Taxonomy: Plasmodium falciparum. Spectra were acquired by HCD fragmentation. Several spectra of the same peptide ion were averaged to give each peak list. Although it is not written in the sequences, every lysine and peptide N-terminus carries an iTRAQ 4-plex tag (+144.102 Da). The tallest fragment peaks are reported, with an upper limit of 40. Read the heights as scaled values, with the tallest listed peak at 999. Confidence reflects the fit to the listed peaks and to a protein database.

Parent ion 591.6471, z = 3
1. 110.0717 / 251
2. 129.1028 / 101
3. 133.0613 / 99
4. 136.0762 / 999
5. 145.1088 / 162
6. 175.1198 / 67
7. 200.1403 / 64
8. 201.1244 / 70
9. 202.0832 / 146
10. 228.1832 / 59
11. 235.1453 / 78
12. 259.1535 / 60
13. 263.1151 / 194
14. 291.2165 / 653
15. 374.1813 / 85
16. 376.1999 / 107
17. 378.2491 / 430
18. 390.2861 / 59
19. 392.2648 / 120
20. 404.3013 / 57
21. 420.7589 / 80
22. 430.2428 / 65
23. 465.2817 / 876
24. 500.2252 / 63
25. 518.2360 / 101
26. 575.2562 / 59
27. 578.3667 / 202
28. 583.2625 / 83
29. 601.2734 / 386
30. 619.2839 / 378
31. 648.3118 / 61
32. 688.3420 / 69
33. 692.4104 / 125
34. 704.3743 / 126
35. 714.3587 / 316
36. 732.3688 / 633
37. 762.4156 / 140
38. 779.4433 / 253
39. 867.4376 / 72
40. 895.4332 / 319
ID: NDGSTLYVSNLSSK, 0.99
Mods: only the fixed ones; Formula: C70[13C]6H125N19[15N]2O27; Intensity explained: 80%; Cleavages seen: 12 of 13; Stretches of unproven order: G3-S4
Ion assignments: 291.2165 is y1, 378.2491 is y2, 465.2817 is y3, 578.3667 is y4, 692.4104 is y5, 779.4433 is y6, 259.1535 is b1, 374.1813 is b2, 518.2360 is b4, 619.2839 is b5, 732.3688 is b6, 895.4332 is b7, 762.4156 is y6-NH3, 500.2252 is b4-H2O, 601.2734 is b5-H2O, 714.3587 is b6-H2O, 704.3743 is a6, 867.4376 is a7, 201.1244 is internal LS, 202.0832 is internal SN, 136.0762 is Imm-Y, 145.1088 is tag ion